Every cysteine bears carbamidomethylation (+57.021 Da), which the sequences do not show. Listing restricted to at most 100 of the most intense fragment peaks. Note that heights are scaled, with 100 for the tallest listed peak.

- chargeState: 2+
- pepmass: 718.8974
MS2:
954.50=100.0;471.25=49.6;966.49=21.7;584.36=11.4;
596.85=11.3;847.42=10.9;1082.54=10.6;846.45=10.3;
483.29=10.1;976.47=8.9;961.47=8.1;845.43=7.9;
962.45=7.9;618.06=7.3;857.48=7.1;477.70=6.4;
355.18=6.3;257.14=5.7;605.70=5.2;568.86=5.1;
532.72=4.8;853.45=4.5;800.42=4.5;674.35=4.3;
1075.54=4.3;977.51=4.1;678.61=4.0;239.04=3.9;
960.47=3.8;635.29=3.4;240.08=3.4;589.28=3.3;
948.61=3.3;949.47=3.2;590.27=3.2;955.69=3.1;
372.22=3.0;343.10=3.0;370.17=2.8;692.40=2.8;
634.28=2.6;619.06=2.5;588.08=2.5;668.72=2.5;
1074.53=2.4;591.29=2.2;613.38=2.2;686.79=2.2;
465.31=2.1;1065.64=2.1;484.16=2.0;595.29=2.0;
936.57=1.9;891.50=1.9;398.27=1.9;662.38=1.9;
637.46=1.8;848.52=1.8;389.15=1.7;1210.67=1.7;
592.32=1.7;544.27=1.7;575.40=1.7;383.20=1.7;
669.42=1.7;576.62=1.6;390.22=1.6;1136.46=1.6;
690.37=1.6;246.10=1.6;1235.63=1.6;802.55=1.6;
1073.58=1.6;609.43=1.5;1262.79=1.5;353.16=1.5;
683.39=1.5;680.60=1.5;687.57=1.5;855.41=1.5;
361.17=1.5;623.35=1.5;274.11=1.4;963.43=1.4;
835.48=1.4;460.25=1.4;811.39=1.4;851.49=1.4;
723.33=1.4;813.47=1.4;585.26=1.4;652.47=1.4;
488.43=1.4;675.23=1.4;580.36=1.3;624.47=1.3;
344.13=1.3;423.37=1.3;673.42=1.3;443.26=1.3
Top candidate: LLQQPGSEIPQAR (99%)
Modified residues: none
Bond coverage: 6 of 12
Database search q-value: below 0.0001
Ions assigned: b3 = 355.18; b4-18 = 465.31; y4 = 471.25; b4 = 483.29; b4 M+1 = 484.16; y5 = 584.36; y5 M+1 = 585.26; y11-18^2+ = 596.85; y7 = 800.42; b8 = 853.45; y8 = 857.48; b9-18 = 948.61; y9 = 954.50; y9 M+1 = 955.69; b9 = 966.49; y10 = 1082.54

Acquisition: Species listed for the study: Mus musculus and Rattus norvegicus. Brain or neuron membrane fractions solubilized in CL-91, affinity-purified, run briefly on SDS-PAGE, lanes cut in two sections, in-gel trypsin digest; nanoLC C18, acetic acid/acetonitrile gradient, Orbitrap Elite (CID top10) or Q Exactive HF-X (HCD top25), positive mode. Recorded for this sample: material: brain membrane fraction; treatment: affinity purification with anti-NRX1A; method: Orbitrap Elite, CID top10. Protease used: trypsin. Fragment masses are of low resolution, good to about 0.5 m/z.